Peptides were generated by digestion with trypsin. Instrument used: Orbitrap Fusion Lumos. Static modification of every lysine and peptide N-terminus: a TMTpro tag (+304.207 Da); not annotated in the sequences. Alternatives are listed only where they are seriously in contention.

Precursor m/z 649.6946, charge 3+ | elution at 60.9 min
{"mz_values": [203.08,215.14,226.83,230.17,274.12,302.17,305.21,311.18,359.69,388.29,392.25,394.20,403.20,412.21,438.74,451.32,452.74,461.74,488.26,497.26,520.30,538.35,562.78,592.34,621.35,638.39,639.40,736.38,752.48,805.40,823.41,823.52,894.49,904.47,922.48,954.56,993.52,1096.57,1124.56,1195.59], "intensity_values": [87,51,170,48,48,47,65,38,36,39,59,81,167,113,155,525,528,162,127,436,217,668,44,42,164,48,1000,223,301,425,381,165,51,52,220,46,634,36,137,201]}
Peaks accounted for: y1 +K at 451.32; y2 +S at 538.35; y3 +T at 639.40; y4 +I at 752.48; y5 +A at 823.52; y6 +M at 954.56; b1 +S at 392.25; b2 +Q at 520.30; b3 +T at 621.35; b4 +N[+0.9840] at 736.38; b5 +S at 823.41; b6 +V at 922.48; b7 +A at 993.52; b8 +M at 1124.56; b9 +A at 1195.59; b5-H2O at 805.40; b6-H2O at 904.47; a6 at 894.49; a8 at 1096.57; int(AM) at 203.08; int(IT) at 215.14; int(AMA) at 274.12; int(ITS) at 302.17; cleaved tag at 305.21
Assignment: SQTN[+0.9840]SVAMAITSK
P(correct): 99%
Formula: C70[13C]14H145N17[15N]4O28S
Monoisotopic mass: 1946.0640 Da
Share of listed intensity explained: 72%
Species: Bdellovibrio bacteriovorus
Observed mass: 1946.062 Da
Order not shown by the fragments: none